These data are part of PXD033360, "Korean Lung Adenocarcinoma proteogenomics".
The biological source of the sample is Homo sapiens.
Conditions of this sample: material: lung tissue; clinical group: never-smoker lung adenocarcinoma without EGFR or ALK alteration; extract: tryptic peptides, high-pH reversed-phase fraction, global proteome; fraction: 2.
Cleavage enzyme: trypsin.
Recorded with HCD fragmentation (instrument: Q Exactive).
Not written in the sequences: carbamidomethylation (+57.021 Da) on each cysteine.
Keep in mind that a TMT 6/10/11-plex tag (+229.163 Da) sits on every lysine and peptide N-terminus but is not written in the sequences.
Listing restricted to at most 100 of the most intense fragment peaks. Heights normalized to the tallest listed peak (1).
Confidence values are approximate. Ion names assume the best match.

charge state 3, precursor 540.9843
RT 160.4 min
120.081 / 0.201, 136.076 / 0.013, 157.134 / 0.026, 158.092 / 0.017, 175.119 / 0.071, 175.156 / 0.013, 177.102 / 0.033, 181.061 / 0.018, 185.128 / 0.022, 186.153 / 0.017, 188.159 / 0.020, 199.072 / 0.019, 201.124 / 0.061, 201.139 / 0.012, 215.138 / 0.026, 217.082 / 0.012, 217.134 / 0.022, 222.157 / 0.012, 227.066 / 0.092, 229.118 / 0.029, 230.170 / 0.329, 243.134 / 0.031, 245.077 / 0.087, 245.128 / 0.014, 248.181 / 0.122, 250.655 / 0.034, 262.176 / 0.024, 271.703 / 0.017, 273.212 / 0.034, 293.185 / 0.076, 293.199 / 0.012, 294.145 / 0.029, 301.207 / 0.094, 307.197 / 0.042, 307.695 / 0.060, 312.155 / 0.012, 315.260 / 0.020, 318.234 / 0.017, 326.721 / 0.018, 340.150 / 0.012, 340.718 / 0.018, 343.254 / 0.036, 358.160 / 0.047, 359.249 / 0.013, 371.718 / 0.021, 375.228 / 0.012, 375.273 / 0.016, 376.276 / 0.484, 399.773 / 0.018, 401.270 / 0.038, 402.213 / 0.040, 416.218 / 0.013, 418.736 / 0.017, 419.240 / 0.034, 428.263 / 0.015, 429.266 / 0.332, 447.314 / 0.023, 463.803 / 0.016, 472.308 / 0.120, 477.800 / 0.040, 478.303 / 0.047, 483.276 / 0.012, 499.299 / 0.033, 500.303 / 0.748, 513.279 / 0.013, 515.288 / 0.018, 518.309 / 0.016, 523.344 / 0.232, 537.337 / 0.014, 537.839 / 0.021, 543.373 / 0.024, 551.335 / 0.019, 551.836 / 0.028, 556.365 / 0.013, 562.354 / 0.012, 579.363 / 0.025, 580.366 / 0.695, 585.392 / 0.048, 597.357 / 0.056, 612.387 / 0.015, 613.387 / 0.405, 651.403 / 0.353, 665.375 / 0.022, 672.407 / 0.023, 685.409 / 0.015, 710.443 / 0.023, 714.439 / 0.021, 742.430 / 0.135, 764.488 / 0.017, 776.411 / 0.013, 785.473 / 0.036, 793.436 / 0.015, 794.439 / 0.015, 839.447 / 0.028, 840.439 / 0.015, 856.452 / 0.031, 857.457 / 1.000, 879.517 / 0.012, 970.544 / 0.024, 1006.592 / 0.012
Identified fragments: 376.276: y1; 523.344: y2; 262.176: y2²⁺; 580.366: y3; 651.403: y4; 764.488: y5; 879.517: y6; 301.207: b1; 429.266: b2; 500.303: b3; 613.387: b4; 742.430: b5; 857.457: b6; 970.544: b7; 359.249: y1-NH3; 562.354: y3-H2O; 483.276: b3-NH3; 839.447: b6-H2O; 273.212: a1; 401.270: a2; 472.308: a3; 585.392: a4; 714.439: a5; 157.134: internal AL-CO; 185.128: internal AL; 201.124: internal DL-CO; 215.138: internal LE-CO; 217.082: internal ED-CO; 227.066: internal ED-H2O; 229.118: internal DL; 243.134: internal LE; 245.077: internal ED; 340.150: internal LED-H2O; 358.160: internal LED; 120.081: Imm-F; 230.170: whole tag
Shortlist: {"AQALEDLAGFK": "low, 50%", "AQAIEDLAGFK": "low, 50%"}
Neutral mass: 1619.931 Da